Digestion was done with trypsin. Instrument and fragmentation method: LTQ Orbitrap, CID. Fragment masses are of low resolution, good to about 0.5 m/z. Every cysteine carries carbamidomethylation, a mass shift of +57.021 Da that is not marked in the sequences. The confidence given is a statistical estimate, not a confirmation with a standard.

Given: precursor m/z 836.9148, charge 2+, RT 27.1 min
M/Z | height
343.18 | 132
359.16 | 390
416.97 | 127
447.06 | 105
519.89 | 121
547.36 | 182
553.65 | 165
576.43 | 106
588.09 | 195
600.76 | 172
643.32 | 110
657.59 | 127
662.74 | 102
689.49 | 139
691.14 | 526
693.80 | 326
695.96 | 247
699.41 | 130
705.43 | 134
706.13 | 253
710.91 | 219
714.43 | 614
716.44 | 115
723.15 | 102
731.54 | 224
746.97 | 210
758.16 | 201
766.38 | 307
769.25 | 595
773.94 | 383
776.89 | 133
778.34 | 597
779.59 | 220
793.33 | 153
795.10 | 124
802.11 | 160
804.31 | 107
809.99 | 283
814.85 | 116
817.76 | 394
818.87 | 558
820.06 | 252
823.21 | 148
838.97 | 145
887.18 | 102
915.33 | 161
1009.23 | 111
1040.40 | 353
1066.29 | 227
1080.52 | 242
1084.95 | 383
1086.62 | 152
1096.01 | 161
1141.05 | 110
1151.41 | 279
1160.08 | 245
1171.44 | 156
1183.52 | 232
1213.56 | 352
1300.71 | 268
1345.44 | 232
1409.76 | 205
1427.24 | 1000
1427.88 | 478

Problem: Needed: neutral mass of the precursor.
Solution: By the relation M = (m/z − 1.00728) × 2, M is 1671.815 Da.

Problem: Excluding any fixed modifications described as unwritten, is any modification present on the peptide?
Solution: Affirmative: oxidation on M5.

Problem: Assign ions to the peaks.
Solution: 343.18 b4; 359.16 y3; 588.09 y5; 714.43 b13(2+); 778.34 b14(2+); 793.33 b8; 1009.23 y8; 1183.52 y10; 1213.56 b11

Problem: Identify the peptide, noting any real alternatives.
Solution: TIAGM[Oxidation]SSEEYKTIQV, confident

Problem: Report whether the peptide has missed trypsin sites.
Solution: Number missed: 1, directly after K11.

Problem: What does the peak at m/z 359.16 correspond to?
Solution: m/z 359.16 is due to y3, that is, the last 3 residues (IQV), charge 1+.

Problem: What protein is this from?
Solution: GDP-mannose 4,6-dehydratase (gmd, A0A2T5IQ36), residues 341 to 355.

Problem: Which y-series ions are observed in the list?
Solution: y3, y5, y8 and y10.